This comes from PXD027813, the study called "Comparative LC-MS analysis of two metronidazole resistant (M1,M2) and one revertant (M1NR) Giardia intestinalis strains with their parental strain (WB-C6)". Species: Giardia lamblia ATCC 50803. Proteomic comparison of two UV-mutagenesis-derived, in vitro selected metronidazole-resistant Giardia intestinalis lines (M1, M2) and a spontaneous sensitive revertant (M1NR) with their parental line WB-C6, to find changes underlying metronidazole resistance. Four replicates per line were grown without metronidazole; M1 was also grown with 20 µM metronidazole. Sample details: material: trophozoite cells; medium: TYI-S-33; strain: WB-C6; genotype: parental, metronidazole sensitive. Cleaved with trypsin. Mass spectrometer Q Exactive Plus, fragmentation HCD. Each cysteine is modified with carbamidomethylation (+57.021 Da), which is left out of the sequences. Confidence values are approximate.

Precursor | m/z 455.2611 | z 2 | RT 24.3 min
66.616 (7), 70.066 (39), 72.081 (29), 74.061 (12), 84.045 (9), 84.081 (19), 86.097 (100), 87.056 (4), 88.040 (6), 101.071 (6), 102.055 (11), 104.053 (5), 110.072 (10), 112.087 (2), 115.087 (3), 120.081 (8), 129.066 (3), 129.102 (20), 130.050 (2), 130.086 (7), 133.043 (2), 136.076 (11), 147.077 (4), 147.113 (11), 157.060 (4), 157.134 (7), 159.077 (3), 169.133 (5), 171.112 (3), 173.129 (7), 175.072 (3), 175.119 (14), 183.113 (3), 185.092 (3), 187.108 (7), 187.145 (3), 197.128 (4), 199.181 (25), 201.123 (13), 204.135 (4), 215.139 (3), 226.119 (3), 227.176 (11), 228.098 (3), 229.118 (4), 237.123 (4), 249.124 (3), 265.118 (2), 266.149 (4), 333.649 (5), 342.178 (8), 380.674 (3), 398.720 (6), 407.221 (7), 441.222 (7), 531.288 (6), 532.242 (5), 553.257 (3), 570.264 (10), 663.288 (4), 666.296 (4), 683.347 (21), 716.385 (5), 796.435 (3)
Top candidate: LLLEHER 0.99
PTMs: none; Chemical formula: C40H68N12O12; Monoisotopic mass: 908.5080 Da; Intensity explained: 42%; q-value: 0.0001; Organism: Giardia intestinalis; Neutral mass: 908.508 Da; Stretches of unproven order: H5-E6
Peak annotations: {"84.045": "immonium E-18", "86.097": "immonium L/I", "102.055": "immonium E", "110.072": "immonium H", "112.087": "immonium R-17", "175.119": "y1", "199.181": "a2", "227.176": "b2", "342.178": "y5(2+)", "398.720": "y6(2+)", "441.222": "y3", "570.264": "y4", "683.347": "y5", "796.435": "y6"}